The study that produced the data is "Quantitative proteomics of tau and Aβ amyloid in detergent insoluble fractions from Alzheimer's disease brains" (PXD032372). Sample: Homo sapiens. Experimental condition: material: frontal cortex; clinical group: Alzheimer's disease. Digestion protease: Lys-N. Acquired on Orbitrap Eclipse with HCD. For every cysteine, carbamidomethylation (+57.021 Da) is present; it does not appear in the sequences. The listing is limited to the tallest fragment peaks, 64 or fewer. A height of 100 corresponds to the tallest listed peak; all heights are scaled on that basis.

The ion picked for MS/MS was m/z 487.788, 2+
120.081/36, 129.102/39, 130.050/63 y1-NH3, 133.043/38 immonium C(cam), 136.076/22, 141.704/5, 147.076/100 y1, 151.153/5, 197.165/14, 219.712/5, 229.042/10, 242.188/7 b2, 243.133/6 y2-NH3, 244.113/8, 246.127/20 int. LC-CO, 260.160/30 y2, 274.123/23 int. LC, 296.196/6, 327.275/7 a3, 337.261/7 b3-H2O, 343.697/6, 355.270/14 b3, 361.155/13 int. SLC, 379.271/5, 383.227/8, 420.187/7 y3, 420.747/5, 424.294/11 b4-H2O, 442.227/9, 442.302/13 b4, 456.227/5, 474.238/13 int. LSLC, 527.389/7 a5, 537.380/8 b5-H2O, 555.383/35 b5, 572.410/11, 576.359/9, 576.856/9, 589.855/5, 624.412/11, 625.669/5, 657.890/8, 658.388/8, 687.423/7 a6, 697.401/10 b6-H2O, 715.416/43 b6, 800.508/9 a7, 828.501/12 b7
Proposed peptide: KLLSLCLQ
Reliability: 99%
Other possibilities: none found
Modified residues: only the fixed ones
Formula: C43H79N11O12S
Monoisotopic mass: 973.5630 Da
Intensity explained: 67%
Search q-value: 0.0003
Species: Homo sapiens
Measured neutral mass: 973.561 Da
Order not fixed by the main ion series: K1-L2